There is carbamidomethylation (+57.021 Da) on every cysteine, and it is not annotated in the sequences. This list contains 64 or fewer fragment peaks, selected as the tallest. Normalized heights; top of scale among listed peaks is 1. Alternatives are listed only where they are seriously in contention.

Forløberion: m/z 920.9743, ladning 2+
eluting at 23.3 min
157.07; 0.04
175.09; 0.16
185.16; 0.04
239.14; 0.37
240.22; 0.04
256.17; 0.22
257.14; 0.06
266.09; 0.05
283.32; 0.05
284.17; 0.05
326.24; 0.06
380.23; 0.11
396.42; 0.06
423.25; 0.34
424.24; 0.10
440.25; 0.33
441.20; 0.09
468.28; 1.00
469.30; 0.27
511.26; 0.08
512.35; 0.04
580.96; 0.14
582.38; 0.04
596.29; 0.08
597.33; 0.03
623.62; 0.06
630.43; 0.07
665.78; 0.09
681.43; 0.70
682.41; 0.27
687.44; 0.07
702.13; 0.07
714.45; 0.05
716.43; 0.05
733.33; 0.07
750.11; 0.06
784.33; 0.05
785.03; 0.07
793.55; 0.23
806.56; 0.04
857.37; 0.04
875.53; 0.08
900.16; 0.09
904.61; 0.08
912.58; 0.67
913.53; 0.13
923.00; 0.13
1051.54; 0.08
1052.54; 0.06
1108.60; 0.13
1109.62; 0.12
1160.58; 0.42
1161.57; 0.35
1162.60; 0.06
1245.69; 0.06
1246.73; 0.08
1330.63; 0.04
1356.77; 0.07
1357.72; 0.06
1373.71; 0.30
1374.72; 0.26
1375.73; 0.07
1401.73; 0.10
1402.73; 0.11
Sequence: VRPDQHGPSADVAAPPAR
ID confidence: confident, 99%
Mods: none | Elemental formula: C78H125N27O25 | Theoretical neutral mass: 1839.9340 Da | Backbone bonds with an ion: 10 of 17 | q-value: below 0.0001 | Neutral mass: 1839.934 Da | Order not shown by the fragments: V1-R2, P3-D4, P8-D11, P15-A17
Peak annotations:
157.07; 0.04 <y1-H2O>
175.09; 0.16 <y1>
185.16; 0.04 <none>
239.14; 0.37 <b2-NH3>
240.22; 0.04 <none>
256.17; 0.22 <b2>
257.14; 0.06 <none>
266.09; 0.05 <none>
283.32; 0.05 <none>
284.17; 0.05 <none>
326.24; 0.06 <y3-NH3>
380.23; 0.11 <none>
396.42; 0.06 <none>
423.25; 0.34 <y4-NH3>
424.24; 0.10 <y4-NH3 13C>
440.25; 0.33 <y4>
441.20; 0.09 <y4 13C>
468.28; 1.00 <b4>
469.30; 0.27 <b4 13C>
511.26; 0.08 <y5>
512.35; 0.04 <y5 13C>
580.96; 0.14 <b11²⁺>
582.38; 0.04 <y6>
596.29; 0.08 <b5>
597.33; 0.03 <b5 13C>
623.62; 0.06 <none>
630.43; 0.07 <b12²⁺>
665.78; 0.09 <b13²⁺>
681.43; 0.70 <y7>
682.41; 0.27 <y7 13C>
687.44; 0.07 <y14²⁺>
702.13; 0.07 <none>
714.45; 0.05 <none>
716.43; 0.05 <b6-NH3>
733.33; 0.07 <b6>
750.11; 0.06 <none>
784.33; 0.05 <none>
785.03; 0.07 <none>
793.55; 0.23 <y16²⁺>
806.56; 0.04 <none>
857.37; 0.04 <none>
875.53; 0.08 <none>
900.16; 0.09 <none>
904.61; 0.08 <none>
912.58; 0.67 <none>
913.53; 0.13 <none>
923.00; 0.13 <none>
1051.54; 0.08 <y11>
1052.54; 0.06 <y11 13C>
1108.60; 0.13 <y12>
1109.62; 0.12 <none>
1160.58; 0.42 <b11>
1161.57; 0.35 <b11 13C>
1162.60; 0.06 <none>
1245.69; 0.06 <y13>
1246.73; 0.08 <none>
1330.63; 0.04 <b13>
1356.77; 0.07 <y14-NH3>
1357.72; 0.06 <y14-NH3 13C>
1373.71; 0.30 <y14>
1374.72; 0.26 <y14 13C>
1375.73; 0.07 <none>
1401.73; 0.10 <b14>
1402.73; 0.11 <none>

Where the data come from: Organism(s): Mycolicibacterium smegmatis. Experimental condition: material: whole cells; medium: Middlebrook 7H9; time: mid-exponential phase (OD600 0.8); genotype: nagA deletion mutant. Cleavage enzyme: trypsin. Instrument used: Orbitrap Fusion. MS2 resolution: low (0.5 m/z tolerance).